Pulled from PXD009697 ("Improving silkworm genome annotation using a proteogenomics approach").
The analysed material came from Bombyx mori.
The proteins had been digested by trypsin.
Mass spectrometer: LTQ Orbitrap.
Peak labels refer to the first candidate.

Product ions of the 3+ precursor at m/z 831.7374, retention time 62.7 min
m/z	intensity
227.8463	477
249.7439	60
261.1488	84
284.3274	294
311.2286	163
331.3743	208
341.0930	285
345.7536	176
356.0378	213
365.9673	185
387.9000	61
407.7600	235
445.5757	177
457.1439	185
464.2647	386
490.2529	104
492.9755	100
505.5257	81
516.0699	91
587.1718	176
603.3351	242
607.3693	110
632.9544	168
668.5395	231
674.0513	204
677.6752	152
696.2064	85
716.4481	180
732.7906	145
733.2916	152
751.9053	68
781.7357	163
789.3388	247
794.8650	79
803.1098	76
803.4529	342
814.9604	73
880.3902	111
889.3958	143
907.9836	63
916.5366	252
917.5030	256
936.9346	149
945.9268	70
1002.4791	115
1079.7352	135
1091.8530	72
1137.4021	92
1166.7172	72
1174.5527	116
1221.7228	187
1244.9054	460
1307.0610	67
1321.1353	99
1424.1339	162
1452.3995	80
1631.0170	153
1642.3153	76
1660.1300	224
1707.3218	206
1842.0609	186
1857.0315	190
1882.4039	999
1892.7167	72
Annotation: 490.2529 y4 | 603.3351 y5 | 803.4529 y7 | 916.5366 y8 | 732.7906 b12++ | 789.3388 b13++ | 889.3958 b15++ | 1002.4791 b17++ | 880.3902 b15-H2O++ | 936.9346 b16-H2O++ | 733.2916 b12++ isotope
Interpretation: TGYESFDKYEDQ(deam)IISIIN(deam)DLK
How sure: 0.70
Observed mass: 2492.190 Da